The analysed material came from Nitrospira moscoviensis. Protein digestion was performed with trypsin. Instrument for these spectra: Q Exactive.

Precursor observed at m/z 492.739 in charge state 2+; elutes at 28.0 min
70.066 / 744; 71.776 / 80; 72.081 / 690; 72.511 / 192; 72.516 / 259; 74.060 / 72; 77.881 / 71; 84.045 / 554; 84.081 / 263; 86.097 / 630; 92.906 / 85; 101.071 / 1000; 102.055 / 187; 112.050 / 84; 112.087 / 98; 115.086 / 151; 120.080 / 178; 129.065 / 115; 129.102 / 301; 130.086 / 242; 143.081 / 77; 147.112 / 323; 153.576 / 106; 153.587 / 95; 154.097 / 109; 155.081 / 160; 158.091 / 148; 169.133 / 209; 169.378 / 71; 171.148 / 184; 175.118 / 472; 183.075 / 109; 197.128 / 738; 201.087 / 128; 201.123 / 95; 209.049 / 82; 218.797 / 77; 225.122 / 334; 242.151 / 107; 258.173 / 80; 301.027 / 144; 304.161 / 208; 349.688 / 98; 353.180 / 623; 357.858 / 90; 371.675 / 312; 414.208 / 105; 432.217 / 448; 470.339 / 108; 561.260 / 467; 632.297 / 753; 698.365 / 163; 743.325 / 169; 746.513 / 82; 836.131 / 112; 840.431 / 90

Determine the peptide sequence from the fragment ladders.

Charge 2+ and m/z 492.739 put the neutral mass of the precursor at 983.463 Da.

y ions: C-terminus first, starting mass water plus a proton (19.018):
y1 175.118: +156.100 = R
y2 304.161: +129.043 = E
y3 432.217: +128.056 = Q
y4 561.260: +129.043 = E
y5 632.297: +71.037 = A
From the last y ion to the intact peptide (MH+): 352.17 = a gap, left open

b-ion ladder, read starting at the N-terminus, from a single proton (1.007):
b(n) 225.122: +224.115 = a gap, left open
b(n) 353.180: +128.058 = Q

Partial sequence: <224.115>QAEQER.

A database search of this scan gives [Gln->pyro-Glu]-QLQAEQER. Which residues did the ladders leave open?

224.115 = [Gln->pyro-Glu]-QL (calculated 224.116)
Its calculated mass is 983.467 Da, and the precursor gives 983.463.

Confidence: confident, 99%
Annotated peaks:
84.045: a1
86.097: immonium L/I
101.071: immonium Q
102.055: immonium E
112.087: immonium R-17
158.091: y1-17
175.118: y1
183.075: internal-AE-18
197.128: a2
201.087: internal-AE
225.122: b2
242.151: internal-LQ
304.161: y2
353.180: b3
371.675: y6-18^2
414.208: y3-18
432.217: y3
561.260: y4
632.297: y5
743.325: y6-17